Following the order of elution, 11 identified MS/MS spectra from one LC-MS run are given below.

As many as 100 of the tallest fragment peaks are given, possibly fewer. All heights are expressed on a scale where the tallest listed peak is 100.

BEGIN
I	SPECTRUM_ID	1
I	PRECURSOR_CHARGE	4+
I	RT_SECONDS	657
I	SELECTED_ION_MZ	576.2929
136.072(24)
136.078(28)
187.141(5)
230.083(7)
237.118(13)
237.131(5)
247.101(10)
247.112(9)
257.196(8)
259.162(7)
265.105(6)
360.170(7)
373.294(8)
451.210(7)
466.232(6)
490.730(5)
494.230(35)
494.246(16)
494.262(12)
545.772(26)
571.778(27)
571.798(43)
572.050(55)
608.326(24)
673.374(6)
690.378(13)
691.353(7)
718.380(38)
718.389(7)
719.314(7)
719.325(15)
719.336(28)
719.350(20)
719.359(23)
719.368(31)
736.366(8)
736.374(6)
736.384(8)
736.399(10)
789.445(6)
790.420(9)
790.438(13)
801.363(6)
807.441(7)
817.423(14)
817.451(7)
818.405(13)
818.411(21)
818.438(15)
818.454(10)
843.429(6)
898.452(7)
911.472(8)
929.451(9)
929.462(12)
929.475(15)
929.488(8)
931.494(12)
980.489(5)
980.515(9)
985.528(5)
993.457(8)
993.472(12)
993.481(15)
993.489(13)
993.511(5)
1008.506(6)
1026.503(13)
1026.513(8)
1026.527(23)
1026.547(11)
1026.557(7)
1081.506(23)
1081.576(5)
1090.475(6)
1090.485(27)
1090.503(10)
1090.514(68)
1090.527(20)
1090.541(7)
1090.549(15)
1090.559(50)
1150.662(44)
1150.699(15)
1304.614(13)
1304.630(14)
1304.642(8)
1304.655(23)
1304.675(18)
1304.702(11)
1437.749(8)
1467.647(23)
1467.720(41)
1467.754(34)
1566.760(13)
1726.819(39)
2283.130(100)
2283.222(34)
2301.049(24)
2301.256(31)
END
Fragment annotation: {"993.47": "y8", "1090.51": "y9", "545.77": "y9++", "1304.66": "y11", "1467.72": "y12", "1566.76": "y13", "608.33": "b5", "736.37": "b6", "719.35": "b18+++", "929.48": "y8-CH4SO", "1026.53": "y9-CH4SO", "494.23": "b4-NH3", "718.38": "b6-H2O", "360.17": "b6-NH3++", "817.42": "b7-H2O", "818.41": "b7-NH3", "980.49": "b8-H2O", "1081.58": "b9-H2O", "571.80": "precursor-H2O++++", "572.05": "precursor-NH3++++", "136.08": "immonium Y"}
Possible sequences:
- QPREPQVYTLPPSREEM(+15.99)TK: good, 90%

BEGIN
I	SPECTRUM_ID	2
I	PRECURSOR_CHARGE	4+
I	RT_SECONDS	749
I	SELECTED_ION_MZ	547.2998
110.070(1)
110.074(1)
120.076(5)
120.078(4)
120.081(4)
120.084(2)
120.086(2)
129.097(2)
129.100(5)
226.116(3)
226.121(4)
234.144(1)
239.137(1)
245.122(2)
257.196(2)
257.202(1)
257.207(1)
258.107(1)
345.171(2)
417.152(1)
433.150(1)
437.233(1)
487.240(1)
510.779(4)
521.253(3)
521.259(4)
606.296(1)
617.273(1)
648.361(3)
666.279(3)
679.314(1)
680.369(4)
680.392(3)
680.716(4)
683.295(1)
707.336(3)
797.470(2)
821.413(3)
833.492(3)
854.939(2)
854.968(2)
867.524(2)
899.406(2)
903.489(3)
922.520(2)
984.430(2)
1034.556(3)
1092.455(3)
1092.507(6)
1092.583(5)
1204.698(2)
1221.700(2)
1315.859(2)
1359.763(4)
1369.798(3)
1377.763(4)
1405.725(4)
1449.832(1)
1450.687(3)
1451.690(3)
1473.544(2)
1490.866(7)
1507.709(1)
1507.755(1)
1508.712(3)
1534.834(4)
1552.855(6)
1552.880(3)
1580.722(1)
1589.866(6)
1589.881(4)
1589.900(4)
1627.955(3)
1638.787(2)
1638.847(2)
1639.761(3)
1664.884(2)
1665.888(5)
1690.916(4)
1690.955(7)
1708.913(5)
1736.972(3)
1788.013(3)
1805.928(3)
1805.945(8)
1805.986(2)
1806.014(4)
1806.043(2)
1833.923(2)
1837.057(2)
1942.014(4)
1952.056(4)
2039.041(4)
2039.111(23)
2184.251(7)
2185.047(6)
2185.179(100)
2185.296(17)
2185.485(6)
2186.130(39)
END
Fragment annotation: {"234.14": "y2", "521.26": "y5", "1359.76": "y13", "680.37": "y13++", "1942.01": "y18", "2039.11": "y19", "245.12": "b2", "487.24": "b4", "1552.86": "b14", "1665.89": "b15", "833.49": "b15++", "1736.97": "b16", "1534.83": "b14-H2O", "120.08": "immonium F"}
Possible sequences:
- FPQNAIRQRSLGPSLATDKS: good, 90%
From protein: Thioredoxin-related transmembrane protein 1 (TMX1, Q9H3N1)
Species: Homo sapiens

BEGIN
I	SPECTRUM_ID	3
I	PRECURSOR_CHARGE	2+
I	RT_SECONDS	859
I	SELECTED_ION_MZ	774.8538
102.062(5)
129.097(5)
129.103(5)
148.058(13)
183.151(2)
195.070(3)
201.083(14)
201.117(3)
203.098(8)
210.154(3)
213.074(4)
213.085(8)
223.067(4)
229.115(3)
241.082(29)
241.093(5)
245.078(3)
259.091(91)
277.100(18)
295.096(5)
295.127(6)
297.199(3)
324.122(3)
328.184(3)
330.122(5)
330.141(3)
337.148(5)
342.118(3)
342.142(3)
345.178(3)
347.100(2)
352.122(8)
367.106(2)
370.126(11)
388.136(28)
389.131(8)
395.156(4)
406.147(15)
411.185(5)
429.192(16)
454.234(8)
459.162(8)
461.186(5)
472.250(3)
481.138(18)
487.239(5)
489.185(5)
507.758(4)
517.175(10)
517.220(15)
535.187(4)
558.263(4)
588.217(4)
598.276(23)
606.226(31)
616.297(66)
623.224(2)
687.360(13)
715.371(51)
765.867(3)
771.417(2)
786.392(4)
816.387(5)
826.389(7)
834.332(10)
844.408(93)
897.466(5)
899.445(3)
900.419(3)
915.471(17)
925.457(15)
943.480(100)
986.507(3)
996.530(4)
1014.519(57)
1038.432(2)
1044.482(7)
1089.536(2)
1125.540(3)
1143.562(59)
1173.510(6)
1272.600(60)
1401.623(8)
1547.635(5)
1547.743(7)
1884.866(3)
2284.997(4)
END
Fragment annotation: {"148.06": "y1", "277.10": "y2", "406.15": "y3", "535.19": "y4", "606.23": "y5", "834.33": "y7", "389.13": "b4", "517.22": "b5", "616.30": "b6", "715.37": "b7", "844.41": "b8", "943.48": "b9", "472.25": "b9++", "1014.52": "b10", "507.76": "b10++", "1143.56": "b11", "1272.60": "b12", "1401.62": "b13", "259.09": "y2-H2O", "388.14": "y3-H2O", "517.18": "y4-H2O", "588.22": "y5-H2O", "598.28": "b6-H2O", "826.39": "b8-H2O", "925.46": "b9-H2O", "996.53": "b10-H2O", "1125.54": "b11-H2O", "687.36": "a7", "915.47": "a9", "986.51": "a10", "765.87": "precursor-H2O++", "201.08": "int AE", "229.12": "int VE", "245.08": "int ED", "328.18": "int VVE"}
Possible sequences:
- GSEDKVVEVAEEEE: firm, 99%
From protein: Amyloid-beta precursor protein (APP, P05067)
Species: Homo sapiens

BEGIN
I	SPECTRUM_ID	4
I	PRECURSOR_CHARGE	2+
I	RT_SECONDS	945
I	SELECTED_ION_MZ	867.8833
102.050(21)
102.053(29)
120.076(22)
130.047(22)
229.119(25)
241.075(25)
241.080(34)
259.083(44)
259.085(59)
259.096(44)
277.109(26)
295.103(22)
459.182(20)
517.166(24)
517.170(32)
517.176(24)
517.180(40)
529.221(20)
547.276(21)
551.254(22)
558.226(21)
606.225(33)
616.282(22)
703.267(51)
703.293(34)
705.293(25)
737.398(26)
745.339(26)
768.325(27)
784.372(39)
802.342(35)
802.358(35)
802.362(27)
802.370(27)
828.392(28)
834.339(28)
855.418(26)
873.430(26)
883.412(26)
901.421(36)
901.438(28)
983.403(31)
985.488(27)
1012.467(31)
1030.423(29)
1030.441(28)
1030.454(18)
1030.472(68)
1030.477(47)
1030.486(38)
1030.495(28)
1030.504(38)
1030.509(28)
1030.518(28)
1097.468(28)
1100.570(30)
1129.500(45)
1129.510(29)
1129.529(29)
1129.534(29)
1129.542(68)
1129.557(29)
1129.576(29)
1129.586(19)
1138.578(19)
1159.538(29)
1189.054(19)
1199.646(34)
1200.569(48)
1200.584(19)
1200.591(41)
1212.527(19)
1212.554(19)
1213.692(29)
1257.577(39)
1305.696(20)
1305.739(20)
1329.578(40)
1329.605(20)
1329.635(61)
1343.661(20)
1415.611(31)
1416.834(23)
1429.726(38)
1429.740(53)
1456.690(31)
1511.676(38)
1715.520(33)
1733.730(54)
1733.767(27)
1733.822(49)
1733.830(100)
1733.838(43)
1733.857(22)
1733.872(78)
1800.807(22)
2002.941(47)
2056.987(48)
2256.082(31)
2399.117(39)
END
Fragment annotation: {"277.11": "y2", "606.23": "y5", "705.29": "y6", "834.34": "y7", "703.29": "b7", "802.36": "b8", "901.42": "b9", "1030.47": "b10", "1129.53": "b11", "1200.57": "b12", "1329.61": "b13", "130.05": "y1-H2O", "259.10": "y2-H2O", "517.18": "y4-H2O", "1257.58": "y11-H2O", "883.41": "b9-H2O", "1012.47": "b10-H2O", "873.43": "a9", "102.05": "immonium E"}
Possible sequences:
- ADGSEDKVVEVAEEEE: firm, 99%
From protein: Amyloid-beta precursor protein (APP, P05067)
Species: Homo sapiens

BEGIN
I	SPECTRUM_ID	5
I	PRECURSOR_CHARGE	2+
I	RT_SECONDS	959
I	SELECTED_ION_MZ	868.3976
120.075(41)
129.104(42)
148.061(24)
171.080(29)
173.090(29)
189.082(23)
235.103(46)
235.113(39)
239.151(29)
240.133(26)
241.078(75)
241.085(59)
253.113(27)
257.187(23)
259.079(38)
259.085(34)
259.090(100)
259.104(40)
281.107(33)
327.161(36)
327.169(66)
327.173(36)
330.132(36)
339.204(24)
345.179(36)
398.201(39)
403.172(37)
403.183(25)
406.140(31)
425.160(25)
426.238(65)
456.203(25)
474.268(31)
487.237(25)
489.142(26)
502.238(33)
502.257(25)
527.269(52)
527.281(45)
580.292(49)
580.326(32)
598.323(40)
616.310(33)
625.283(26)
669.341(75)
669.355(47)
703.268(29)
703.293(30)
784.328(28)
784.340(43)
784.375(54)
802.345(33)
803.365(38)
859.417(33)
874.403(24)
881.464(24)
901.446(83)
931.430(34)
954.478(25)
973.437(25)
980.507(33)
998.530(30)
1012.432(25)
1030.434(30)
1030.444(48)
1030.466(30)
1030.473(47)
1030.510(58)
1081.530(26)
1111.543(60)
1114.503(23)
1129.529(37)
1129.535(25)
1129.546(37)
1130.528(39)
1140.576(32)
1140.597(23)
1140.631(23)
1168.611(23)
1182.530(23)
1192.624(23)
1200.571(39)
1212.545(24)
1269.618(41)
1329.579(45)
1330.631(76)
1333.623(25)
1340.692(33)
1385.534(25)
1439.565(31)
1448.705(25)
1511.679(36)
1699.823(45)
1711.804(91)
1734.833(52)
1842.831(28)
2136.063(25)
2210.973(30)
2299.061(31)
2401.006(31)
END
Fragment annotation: {"281.11": "y2", "1333.62": "y13", "1448.71": "y14", "189.08": "b2", "403.18": "b4", "502.26": "b5", "998.53": "b10", "1140.60": "b12", "1269.62": "b13", "1340.69": "b14", "171.08": "b2-H2O", "980.51": "b10-H2O", "859.42": "precursor-H2O++"}
Possible sequences:
- STVDVKPSPSAAEADFD: good, 90%
From protein: Tax1-binding protein 1 (TAX1BP1, Q86VP1)
Species: Homo sapiens
Likely interfering peptide: ADGSEDKVVEVAEEEE, 2+, precursor 867.88. Ions: y1 148.06, b7 703.29, b10 1030.47, b11 1129.55, b12 1200.57

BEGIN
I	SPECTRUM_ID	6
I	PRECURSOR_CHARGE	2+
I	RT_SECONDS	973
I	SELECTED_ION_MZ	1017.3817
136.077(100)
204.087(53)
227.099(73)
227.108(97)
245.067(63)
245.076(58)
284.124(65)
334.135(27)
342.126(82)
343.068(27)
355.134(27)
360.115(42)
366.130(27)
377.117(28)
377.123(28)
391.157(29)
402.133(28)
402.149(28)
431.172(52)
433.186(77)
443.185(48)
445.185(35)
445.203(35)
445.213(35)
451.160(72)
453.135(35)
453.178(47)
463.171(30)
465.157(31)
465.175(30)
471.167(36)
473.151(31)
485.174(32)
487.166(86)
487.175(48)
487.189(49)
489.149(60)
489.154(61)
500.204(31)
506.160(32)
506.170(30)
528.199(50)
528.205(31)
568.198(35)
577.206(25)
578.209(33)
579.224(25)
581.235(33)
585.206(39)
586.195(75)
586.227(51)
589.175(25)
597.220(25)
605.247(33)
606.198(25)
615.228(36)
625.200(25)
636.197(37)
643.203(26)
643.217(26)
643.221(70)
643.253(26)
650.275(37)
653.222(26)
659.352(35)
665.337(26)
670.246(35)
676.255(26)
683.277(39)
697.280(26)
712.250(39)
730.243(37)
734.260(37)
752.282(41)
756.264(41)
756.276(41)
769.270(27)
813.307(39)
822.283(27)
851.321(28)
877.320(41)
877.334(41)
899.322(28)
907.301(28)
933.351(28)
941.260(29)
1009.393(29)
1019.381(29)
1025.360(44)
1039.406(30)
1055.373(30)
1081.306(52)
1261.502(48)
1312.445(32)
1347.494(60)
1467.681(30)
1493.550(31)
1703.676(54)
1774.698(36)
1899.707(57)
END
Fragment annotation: {"377.12": "y3", "506.17": "y4", "756.26": "y6", "284.12": "b3", "528.20": "b5", "643.22": "b6", "730.24": "b7", "877.32": "b8", "245.08": "y2-H2O", "489.15": "y4-NH3", "625.20": "b6-H2O", "712.25": "b7-H2O", "1347.49": "b13-H2O", "500.20": "a5", "615.23": "a6", "136.08": "immonium Y"}
Possible sequences:
- GPEDEDSFSNAESYENED: good, 90%
From protein: B-lymphocyte antigen CD19 (CD19, P15391)
Species: Homo sapiens

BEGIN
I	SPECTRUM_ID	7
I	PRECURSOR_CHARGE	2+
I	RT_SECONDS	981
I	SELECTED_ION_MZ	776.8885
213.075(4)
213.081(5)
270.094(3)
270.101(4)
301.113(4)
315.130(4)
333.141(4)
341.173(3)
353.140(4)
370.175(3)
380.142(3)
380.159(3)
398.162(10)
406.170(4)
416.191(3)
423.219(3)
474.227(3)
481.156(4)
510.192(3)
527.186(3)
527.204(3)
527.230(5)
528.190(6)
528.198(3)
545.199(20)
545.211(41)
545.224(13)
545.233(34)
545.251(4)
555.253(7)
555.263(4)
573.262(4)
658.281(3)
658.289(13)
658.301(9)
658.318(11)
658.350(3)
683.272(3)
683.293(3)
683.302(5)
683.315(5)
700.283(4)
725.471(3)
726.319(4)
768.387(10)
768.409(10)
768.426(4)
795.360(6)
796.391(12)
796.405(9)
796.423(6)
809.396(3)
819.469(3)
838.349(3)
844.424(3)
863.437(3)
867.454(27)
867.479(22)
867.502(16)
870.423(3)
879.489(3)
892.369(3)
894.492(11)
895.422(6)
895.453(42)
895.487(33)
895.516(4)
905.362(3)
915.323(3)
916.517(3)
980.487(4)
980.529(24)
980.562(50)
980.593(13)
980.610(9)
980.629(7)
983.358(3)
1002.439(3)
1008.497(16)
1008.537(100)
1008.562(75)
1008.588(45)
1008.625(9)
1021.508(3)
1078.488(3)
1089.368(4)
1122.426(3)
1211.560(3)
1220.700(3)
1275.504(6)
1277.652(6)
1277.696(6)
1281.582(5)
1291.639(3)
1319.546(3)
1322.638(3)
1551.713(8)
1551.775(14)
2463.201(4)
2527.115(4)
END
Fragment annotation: {"333.14": "y3", "545.22": "y5", "658.30": "y6", "870.42": "y8", "555.25": "b5", "683.32": "b6", "796.39": "b7", "895.45": "b8", "1008.54": "b9", "1277.65": "b12", "315.13": "y3-H2O", "527.20": "y5-H2O", "528.19": "y5-NH3", "980.49": "y9-H2O", "768.41": "a7", "867.48": "a8", "980.56": "a9", "768.39": "precursor-NH3++", "301.11": "int DGQ", "398.16": "int PDGQ"}
Possible sequences:
- GPERDQLVIPDGQE: firm, 99%
From protein: Golgi membrane protein 1 (GOLM1, Q8NBJ4)
Species: Homo sapiens

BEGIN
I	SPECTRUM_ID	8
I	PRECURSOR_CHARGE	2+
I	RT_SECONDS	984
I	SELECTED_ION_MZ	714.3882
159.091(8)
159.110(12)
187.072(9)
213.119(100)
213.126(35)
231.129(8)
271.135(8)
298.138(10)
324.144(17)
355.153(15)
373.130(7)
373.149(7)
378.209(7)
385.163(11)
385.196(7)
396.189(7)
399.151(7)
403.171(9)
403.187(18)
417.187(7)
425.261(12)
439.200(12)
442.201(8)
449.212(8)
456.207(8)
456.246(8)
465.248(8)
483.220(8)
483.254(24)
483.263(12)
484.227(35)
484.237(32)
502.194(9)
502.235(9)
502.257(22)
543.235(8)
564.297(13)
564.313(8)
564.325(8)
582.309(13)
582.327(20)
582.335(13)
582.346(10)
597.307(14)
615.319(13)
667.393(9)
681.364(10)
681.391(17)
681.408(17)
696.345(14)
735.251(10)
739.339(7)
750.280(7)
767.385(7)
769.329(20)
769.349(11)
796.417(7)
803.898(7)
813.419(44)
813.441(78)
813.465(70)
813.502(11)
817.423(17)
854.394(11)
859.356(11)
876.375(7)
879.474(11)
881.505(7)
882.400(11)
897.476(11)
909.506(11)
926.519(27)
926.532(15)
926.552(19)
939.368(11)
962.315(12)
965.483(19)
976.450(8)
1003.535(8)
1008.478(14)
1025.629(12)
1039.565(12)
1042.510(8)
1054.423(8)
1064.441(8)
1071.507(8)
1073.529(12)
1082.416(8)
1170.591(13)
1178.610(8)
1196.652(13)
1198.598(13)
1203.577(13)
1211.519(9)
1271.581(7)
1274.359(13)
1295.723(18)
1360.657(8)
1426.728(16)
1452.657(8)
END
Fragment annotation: {"813.44": "y8", "926.53": "y9", "1025.63": "y10", "403.19": "b4", "502.26": "b5", "615.32": "b6", "1196.65": "b12", "1295.72": "b13", "796.42": "y8-NH3", "909.51": "y9-NH3", "385.16": "b4-H2O", "484.24": "b5-H2O", "597.31": "b6-H2O", "1178.61": "b12-H2O", "159.11": "a2"}
Possible sequences:
- SVDTVIPAGEKVVN: good, 90%
From protein: Peptidyl-glycine alpha-amidating monooxygenase (PAM, P19021)
Species: Homo sapiens

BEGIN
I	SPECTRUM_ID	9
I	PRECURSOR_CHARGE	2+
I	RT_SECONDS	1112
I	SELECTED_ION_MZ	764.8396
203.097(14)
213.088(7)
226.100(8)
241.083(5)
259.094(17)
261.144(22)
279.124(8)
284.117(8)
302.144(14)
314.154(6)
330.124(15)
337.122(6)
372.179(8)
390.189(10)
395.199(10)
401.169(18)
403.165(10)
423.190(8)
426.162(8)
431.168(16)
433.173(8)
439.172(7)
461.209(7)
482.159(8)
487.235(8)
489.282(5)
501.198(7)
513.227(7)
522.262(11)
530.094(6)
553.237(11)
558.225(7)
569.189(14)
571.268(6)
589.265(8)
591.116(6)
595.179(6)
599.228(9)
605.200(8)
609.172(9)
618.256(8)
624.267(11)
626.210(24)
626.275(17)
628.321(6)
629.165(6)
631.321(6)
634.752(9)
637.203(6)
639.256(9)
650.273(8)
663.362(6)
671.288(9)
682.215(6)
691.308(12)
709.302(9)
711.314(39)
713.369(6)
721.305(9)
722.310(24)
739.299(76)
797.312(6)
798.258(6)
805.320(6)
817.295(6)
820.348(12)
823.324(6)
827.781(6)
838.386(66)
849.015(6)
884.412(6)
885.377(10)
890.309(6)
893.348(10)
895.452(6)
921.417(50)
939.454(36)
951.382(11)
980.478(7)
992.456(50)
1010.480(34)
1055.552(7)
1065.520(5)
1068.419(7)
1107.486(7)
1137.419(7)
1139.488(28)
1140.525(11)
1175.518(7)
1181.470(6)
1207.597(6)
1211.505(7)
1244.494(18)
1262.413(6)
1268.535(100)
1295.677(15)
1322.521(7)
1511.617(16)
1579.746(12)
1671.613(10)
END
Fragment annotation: {"261.14": "y2", "390.19": "y3", "691.31": "y6", "569.19": "b5", "626.21": "b6", "739.30": "b7", "838.39": "b8", "939.45": "b9", "1010.48": "b10", "1139.49": "b11", "1268.54": "b12", "634.75": "b12++", "372.18": "y3-H2O", "609.17": "b6-NH3", "721.31": "b7-H2O", "820.35": "b8-H2O", "921.42": "b9-H2O", "461.21": "b9-H2O++", "992.46": "b10-H2O", "626.28": "b12-NH3++", "711.31": "a7", "241.08": "int EE-H2O", "259.09": "int EE", "330.12": "int AEE"}
Possible sequences:
- DSNHDGIVTAEELE: firm, 99%
From protein: 45 kDa calcium-binding protein (SDF4, Q9BRK5)
Species: Homo sapiens

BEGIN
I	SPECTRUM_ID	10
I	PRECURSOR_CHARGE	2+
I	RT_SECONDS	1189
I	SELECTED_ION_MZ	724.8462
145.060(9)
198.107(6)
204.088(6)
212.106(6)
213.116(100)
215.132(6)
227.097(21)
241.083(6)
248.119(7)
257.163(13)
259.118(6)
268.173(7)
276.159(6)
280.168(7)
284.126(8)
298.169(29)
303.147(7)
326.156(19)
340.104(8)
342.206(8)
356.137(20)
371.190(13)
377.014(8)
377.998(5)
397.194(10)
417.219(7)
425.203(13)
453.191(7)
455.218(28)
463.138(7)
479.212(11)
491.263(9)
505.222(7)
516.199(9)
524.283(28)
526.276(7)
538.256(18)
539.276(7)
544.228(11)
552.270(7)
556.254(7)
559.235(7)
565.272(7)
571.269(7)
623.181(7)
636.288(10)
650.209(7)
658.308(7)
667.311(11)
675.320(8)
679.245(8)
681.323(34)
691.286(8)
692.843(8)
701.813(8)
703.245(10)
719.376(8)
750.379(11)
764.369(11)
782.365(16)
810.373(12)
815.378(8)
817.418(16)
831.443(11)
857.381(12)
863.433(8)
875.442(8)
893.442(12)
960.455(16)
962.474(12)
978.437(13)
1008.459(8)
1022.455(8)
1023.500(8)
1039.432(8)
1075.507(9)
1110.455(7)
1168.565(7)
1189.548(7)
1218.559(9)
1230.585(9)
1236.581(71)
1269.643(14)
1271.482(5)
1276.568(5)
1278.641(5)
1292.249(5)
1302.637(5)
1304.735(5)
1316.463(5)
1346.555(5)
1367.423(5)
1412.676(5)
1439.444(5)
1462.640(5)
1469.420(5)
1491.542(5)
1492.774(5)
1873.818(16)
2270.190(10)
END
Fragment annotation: {"213.12": "y2", "667.31": "y6", "893.44": "y8", "356.14": "b3", "455.22": "b4", "556.25": "b5", "782.37": "b7", "1008.46": "b9", "1236.58": "b11", "552.27": "y5-H2O", "875.44": "y8-H2O", "1075.51": "y10-H2O", "241.08": "b2-H2O", "538.26": "b5-H2O", "764.37": "b7-H2O", "1218.56": "b11-H2O", "425.20": "int TPEP", "524.28": "int PVTPE", "681.32": "int PEPEVE"}
Possible sequences:
- EEPVTPEPEVEPP: firm, 99%
From protein: Thioredoxin domain-containing protein 5 (TXNDC5, Q8NBS9)
Species: Homo sapiens

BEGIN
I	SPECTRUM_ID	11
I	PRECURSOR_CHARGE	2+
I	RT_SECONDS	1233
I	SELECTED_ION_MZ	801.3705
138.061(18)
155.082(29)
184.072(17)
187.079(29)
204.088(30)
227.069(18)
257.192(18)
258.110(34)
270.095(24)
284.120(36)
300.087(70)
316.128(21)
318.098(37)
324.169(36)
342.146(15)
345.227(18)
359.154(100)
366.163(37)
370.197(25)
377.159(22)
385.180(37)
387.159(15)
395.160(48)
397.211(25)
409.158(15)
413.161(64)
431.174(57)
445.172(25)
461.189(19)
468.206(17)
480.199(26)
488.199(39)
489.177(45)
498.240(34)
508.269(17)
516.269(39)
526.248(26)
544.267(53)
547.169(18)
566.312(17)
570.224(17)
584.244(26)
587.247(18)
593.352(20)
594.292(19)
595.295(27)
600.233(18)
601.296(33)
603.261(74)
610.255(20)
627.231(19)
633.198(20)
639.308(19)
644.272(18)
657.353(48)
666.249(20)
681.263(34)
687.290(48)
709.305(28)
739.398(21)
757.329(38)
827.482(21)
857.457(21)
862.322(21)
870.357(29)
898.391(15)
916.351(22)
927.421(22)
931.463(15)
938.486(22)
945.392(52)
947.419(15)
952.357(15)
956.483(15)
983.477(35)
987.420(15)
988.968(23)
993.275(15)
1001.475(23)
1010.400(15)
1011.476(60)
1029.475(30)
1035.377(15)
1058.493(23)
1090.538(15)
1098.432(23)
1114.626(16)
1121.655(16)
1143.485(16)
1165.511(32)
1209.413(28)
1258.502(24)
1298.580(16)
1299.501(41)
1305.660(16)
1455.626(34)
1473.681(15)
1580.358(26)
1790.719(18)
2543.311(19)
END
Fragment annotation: {"359.15": "y4", "488.20": "y5", "945.39": "y11", "1058.49": "y12", "431.17": "b4", "544.27": "b5", "657.35": "b6", "956.48": "b10", "187.08": "y2-H2O", "284.12": "y3-H2O", "870.36": "y10-H2O", "927.42": "y11-H2O", "413.16": "b4-H2O", "526.25": "b5-H2O", "938.49": "b10-H2O", "516.27": "a5", "258.11": "int AEG", "300.09": "int DDS-H2O", "318.10": "int DDS"}
Possible sequences:
- IDDSLIGGNASAEGPEG: good, 90%
From protein: Translationally-controlled tumor protein (TPT1, P13693)
Species: Homo sapiens

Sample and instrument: Sample organism: Homo sapiens. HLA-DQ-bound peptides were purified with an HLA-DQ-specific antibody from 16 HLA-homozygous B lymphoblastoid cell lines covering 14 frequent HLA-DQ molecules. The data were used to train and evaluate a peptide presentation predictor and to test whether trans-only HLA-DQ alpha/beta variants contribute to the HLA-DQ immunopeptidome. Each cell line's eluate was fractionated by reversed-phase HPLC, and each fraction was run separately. Recorded for this sample: run type: fraction series; strain: IHW09031; material: HLA-homozygous B lymphoblastoid cells; medium: RPMI with 15% fetal bovine serum and sodium pyruvate; extract: HLA-DQ-bound peptides (SPVL3 antibody affinity eluate); fraction: RP-HPLC fraction 19. Sample preparation did not include digestion with a protease. Mass spectrometer: TripleTOF 5600.